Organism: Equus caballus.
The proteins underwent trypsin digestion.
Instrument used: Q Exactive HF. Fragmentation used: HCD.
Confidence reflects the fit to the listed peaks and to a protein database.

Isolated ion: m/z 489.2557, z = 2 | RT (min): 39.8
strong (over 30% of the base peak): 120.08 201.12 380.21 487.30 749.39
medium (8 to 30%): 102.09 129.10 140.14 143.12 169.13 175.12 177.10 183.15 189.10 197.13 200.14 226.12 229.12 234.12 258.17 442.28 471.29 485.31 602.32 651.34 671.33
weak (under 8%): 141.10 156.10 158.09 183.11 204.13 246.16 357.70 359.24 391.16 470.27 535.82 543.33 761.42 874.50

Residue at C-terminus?
R = arginine.

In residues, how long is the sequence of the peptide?
Peptide length = 8 residues.

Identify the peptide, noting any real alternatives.
DIFDQLAR - 99%

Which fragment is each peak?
{"imm F": 120.08, "y_1-NH3": 158.09, "y_1": 175.12, "a_2": 201.12, "b_2": 229.12, "y_2": 246.16, "y_3": 359.24, "internal FDQ": 391.16, "y_4-NH3": 470.27, "y_4": 487.30, "y_5": 602.32, "y_6": 749.39}